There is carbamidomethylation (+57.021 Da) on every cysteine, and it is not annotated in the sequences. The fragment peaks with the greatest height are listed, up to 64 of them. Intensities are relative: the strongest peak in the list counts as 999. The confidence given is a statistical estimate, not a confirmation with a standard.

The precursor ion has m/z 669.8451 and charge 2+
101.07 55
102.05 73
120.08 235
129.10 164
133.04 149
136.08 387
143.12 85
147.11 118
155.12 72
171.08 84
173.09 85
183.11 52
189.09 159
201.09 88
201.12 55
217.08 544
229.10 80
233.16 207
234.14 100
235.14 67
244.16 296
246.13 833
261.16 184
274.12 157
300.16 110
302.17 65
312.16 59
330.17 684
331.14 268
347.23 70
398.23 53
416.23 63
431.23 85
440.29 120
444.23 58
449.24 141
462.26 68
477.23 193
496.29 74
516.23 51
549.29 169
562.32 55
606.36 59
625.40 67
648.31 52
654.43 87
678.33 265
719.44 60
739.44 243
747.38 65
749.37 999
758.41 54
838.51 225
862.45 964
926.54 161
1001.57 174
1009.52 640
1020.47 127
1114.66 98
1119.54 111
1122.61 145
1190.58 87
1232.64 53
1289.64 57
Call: TDLFLAESDLSK
Confidence in the match: very high, 99%
Molecular formula: C59H95N13O22
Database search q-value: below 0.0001
Neutral mass: 1337.676 Da
Residues whose order the peaks leave open: T1-D2
Marked peaks: 102.05: imm(E), 120.08: imm(F), 129.10: y1-H2O, 147.11: y1, 173.09: internal-AE-CO, 183.11: internal-LS-H2O, 189.09: a2, 201.09: internal-AE, 201.12: internal-LS, 217.08: b2, 233.16: internal-LF-CO, 234.14: y2, 261.16: internal-LF, 302.17: a3, 312.16: b3-H2O, 330.17: b3, 347.23: y3, 449.24: a4, 462.26: y4, 477.23: b4, 549.29: y5, 678.33: y6, 749.37: y7, 862.45: y8, 1009.52: y9, 1122.61: y10
Further peaks fit a co-eluting peptide: CIGLPGDHIQVTDGVLYVNGKPVPK (4+), giving 244.16: y2, 440.29: y4, 444.23: b4, 625.40: y6, 739.44: y7, 838.51: y8, 1001.57: y9, 1114.66: y10

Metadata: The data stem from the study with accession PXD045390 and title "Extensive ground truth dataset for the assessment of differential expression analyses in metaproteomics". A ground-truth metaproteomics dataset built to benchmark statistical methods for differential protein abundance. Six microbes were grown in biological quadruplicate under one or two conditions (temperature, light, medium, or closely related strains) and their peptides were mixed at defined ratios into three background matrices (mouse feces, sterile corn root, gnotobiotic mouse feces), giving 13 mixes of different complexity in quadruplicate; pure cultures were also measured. enzyme=trypsin. Mass spectrometer Orbitrap Exploris 480, fragmentation HCD.